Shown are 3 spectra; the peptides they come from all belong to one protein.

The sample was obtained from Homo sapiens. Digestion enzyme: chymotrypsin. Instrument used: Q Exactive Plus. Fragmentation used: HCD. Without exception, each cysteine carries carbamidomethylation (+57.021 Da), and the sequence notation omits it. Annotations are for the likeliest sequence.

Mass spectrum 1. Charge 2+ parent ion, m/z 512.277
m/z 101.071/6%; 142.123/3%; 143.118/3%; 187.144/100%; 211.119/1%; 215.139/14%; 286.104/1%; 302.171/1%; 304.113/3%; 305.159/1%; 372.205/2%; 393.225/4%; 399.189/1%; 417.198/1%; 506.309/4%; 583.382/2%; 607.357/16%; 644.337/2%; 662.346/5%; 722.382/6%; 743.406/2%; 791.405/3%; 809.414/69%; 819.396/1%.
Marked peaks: a2 (187.144); b2 (215.139); internal-SDT-H2O (286.104); b3 (302.171); internal-SDT (304.113); y2-NH3 (305.159); y3 (393.225); b4-H2O (399.189); b4 (417.198); y4 (506.309); y5 (607.357); y6 (722.382); y7-H2O (791.405); y7 (809.414)
Interpretation: TISDTIARF (0.99)

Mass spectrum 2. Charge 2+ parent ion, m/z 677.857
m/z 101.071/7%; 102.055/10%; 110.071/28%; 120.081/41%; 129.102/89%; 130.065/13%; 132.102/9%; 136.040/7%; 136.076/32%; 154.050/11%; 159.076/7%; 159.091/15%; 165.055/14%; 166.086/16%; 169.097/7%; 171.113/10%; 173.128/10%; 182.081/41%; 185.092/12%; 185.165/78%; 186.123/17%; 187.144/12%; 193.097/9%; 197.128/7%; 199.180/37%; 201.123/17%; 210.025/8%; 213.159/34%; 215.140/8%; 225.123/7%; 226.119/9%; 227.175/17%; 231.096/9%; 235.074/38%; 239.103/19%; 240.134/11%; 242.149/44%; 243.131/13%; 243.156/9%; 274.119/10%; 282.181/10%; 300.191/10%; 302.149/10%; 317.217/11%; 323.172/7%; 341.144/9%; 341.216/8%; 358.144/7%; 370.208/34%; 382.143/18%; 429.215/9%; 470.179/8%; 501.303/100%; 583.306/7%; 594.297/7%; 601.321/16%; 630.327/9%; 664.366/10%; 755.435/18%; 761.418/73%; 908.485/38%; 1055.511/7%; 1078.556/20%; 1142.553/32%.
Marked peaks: immonium F (120.081); y1 (132.102); immonium Y (136.076); a2 (185.165); b2 (213.159); b3-H2O (282.181); b3 (300.191); y3 (317.217); internal-PSGK (370.208); internal-SM[Oxidation]F (382.143); b4-H2O (429.215); y5 (501.303); b5 (594.297); internal-PYPSGK (630.327); y6 (664.366); y7 (761.418); y8 (908.485); y10-CH4SO (1078.556); y10 (1142.553)
Interpretation: VLSM[Oxidation]FPYPSGKL (0.99)

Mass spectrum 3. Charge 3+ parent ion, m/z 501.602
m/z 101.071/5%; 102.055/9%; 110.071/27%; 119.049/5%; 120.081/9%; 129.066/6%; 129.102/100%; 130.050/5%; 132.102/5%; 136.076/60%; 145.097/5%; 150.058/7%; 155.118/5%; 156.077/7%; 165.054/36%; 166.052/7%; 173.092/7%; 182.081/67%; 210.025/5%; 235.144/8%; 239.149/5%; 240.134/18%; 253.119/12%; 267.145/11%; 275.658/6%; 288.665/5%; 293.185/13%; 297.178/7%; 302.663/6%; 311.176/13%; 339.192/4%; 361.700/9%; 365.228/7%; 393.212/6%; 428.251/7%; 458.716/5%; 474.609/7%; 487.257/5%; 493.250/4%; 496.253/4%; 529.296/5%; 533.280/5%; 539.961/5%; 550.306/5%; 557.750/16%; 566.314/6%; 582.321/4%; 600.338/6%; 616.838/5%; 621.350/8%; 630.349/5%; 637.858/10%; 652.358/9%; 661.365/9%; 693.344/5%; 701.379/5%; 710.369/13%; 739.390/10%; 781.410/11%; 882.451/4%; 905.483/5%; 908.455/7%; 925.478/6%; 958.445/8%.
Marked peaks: immonium Q (101.071); immonium E (102.055); immonium H (110.071); immonium Y (136.076); internal-AT-CO (145.097); internal-AT (173.092); y1 (182.081); y2 (253.119); b5-NH3^2+ (267.145); b5^2+ (275.658); b6-NH3^2+ (302.663); b6^2+ (311.176); b7^2+ (361.700); b3 (365.228); internal-GEKL (428.251); b5-NH3 (533.280); b5 (550.306); b11-H2O^2+ (566.314); b12-H2O^2+ (616.838); b6 (621.350); b13-H2O^2+ (652.358); b13^2+ (661.365); y7 (781.410); y8 (882.451); b9 (908.455)
Interpretation: KVHGQATGEKLTAY (0.99)

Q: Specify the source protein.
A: Leucine--tRNA ligase, mitochondrial (LARS2, Q15031).

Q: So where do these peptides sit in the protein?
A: VLSMFPYPSGKL (86-97), TISDTIARF (106-114), KVHGQATGEKLTAY (286-299).

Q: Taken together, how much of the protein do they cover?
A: 35 of 903 residues (4%).